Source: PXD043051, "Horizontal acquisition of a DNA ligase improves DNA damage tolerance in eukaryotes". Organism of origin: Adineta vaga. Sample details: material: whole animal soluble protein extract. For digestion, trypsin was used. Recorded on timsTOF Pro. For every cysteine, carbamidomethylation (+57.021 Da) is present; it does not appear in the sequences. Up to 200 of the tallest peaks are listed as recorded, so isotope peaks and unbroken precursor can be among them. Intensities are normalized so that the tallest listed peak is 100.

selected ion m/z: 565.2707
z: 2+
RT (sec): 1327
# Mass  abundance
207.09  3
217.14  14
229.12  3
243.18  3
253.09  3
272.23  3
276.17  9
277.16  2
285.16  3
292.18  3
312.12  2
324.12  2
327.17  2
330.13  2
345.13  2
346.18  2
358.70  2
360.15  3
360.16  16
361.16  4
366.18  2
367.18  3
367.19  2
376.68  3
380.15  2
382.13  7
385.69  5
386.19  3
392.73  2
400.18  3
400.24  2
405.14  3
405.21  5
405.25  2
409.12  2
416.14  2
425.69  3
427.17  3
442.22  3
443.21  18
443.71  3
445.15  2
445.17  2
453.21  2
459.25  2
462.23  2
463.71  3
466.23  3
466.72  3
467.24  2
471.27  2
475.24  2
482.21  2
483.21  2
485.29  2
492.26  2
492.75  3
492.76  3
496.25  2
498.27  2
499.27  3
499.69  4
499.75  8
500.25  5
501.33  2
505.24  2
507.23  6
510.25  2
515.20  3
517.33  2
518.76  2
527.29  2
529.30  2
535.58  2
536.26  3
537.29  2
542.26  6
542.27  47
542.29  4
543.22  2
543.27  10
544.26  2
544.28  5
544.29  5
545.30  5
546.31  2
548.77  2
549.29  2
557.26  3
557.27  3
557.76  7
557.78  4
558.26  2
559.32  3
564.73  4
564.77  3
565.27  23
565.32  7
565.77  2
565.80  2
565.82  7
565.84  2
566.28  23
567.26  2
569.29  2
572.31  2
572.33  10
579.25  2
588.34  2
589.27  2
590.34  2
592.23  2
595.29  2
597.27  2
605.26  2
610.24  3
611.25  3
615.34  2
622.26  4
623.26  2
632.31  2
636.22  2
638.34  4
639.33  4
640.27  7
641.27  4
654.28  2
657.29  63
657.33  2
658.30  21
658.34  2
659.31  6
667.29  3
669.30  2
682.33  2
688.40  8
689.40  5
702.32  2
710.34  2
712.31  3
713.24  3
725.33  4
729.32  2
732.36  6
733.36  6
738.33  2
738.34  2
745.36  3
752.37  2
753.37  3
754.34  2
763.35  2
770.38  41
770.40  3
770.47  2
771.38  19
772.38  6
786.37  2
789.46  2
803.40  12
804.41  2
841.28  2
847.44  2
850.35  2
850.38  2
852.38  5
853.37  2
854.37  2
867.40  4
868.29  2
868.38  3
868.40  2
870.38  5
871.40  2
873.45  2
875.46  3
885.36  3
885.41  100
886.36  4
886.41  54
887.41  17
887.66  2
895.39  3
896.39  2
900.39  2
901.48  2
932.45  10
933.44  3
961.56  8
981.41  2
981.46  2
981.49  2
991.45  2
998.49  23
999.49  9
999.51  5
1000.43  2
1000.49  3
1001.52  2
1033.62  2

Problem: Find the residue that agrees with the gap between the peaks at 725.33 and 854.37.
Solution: Observed difference: 129.04. Matching residue: glutamate (E). Residue mass: 129.04.

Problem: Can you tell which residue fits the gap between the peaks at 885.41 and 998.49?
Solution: The residue matching the gap of 113.08 is leucine or isoleucine (L/I), residue mass 113.08.

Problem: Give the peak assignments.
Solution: 276.17 y2 +TR, 405.21 y3 +E, 542.27 y4 +H, 657.29 y5 +D, 770.38 y6 +I, 385.69 y6^2, 885.41 y7 +D, 443.21 y7^2, 998.49 y8 +I, 499.75 y8^2, 360.16 b3 +MID, 725.33 b6 +IDH, 854.37 b7 +E, 640.27 y5-NH3, 752.37 y6-H2O, 376.68 y6-H2O^2, 867.40 y7-H2O, 868.38 y7-NH3, 981.46 y8-NH3, 217.14 a2, 565.27 p^2, 229.12 internal ID, 253.09 internal DH, 366.18 internal IDH, 382.13 internal DHE, 361.16 b3 M+1, 386.19 y6^2 M+1, 443.71 y7^2 M+1, 500.25 y8^2 M+1, 543.27 y4 M+1, 544.28 y4 M+2, 565.77 p^2 M+1, 641.27 y5-NH3 M+1, 658.30 y5 M+1, 771.38 y6 M+1, 772.38 y6 M+2, 868.40 y7-H2O M+1, 886.41 y7 M+1, 887.41 y7 M+2, 999.49 y8 M+1, 1000.49 y8 M+2

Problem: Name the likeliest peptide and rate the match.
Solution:
- MIDIDHETR [0.99]

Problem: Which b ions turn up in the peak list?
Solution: b3, b6 and b7.

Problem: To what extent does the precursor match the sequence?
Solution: The error is +3.1 ppm relative to the theoretical m/z of 565.2690.

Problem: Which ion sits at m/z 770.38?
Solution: m/z 770.38 is identified as y6, representing the last 6 residues (IDHETR), charge 1+.